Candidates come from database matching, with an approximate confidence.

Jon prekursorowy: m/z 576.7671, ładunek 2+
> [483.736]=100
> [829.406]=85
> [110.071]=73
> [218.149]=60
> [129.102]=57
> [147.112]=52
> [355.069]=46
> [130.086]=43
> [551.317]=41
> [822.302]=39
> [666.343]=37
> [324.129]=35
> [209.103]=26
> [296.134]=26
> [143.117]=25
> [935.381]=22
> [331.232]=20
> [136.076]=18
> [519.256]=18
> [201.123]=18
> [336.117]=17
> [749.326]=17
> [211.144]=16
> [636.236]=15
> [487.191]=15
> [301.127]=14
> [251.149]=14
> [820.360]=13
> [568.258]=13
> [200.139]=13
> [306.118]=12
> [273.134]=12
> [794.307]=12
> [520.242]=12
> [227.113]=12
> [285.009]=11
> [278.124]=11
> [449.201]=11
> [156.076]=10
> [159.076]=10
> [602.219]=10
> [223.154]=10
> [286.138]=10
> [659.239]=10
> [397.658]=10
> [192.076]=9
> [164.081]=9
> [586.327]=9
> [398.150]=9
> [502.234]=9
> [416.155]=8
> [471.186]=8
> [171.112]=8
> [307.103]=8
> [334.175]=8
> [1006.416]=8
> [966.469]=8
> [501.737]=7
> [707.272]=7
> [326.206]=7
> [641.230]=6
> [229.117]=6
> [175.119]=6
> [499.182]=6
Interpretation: N(deam)AHYDGYLAK 0.99
PTMs: deamidation on N1 | Precursor mass error: -4.4 ppm | Share of listed intensity explained: 75% | Bonds covered: 9 of 9 | Species: Homo sapiens | Precursor neutral mass: 1151.520 Da
Matched peaks: imm. H 110.071 | y1-H2O 129.102 | y1-NH3 130.086 | imm. Y 136.076 | y1 147.112 | a2 159.076 | y2-H2O 200.139 | y2-NH3 201.123 | int. AH 209.103 | y2 218.149 | int. HY-CO 273.134 | a3 296.134 | int. HY 301.127 | b3-H2O 306.118 | b3-NH3 307.103 | b3 324.129 | y3 331.232 | int. GYL 334.175 | int. YDG 336.117 | int. HYD 416.155 | int. DGYL 449.201 | y8^2 483.736 | b4 487.191 | int. YDGY 499.182 | y9^2 519.256 | y5 551.317 | precursor-NH3^2 568.258 | b5 602.219 | b6-H2O 641.230 | b6 659.239 | y6 666.343 | a7 794.307 | b7 822.302 | y7 829.406 | b8 935.381 | y8 966.469 | b9 1006.416

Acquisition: In terms of species, the sample is from Homo sapiens. The method of fragmentation was HCD.